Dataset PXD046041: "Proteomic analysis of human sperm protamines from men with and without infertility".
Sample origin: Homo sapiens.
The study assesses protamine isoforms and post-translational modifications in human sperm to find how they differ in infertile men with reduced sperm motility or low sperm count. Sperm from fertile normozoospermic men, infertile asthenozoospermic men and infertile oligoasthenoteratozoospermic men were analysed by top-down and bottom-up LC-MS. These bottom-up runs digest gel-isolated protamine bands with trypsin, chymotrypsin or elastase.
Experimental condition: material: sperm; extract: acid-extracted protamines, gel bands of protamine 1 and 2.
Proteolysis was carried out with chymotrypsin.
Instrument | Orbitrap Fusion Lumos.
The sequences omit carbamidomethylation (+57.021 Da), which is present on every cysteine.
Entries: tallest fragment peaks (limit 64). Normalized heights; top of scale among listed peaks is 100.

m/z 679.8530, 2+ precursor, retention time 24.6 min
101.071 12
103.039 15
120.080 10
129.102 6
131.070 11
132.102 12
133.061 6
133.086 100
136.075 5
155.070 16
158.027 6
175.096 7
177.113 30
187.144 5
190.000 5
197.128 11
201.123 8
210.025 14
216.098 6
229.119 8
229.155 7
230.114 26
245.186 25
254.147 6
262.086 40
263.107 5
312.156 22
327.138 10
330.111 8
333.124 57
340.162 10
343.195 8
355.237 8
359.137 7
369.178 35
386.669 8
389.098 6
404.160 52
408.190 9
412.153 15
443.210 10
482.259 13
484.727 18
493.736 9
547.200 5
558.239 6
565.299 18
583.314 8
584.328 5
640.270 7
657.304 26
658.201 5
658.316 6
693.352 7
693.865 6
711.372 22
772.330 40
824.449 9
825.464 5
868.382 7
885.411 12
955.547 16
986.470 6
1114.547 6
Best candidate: M(+15.99)NAAPGVDLTQLL, 99%
Mods: oxidation on M1 | Chemical formula: C58H99N15O20S | Precursor error: +0.2 ppm | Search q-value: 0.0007 | Protein match: Keratin, type I cytoskeletal 10 (KRT10, P13645) | Position in protein: 306-318 | Taxon: Homo sapiens | Termini: one end was not made by the enzyme | Order not fixed by the main ion series: M1-N2, P5-G6
Ions assigned: 101.071 = Q immonium, 132.102 = y(1), 245.186 = y(2), 262.086 = b(2), 333.124 = b(3), 340.162 = b(4)-CH4SO, 343.195 = int LTQ, 355.237 = y(3)-H2O, 369.178 = int PGVD, 404.160 = b(4), 482.259 = int PGVDL, 558.239 = b(6), 657.304 = b(7), 772.330 = b(8), 868.382 = b(9)-NH3, 885.411 = b(9), 955.547 = y(9), 986.470 = b(10)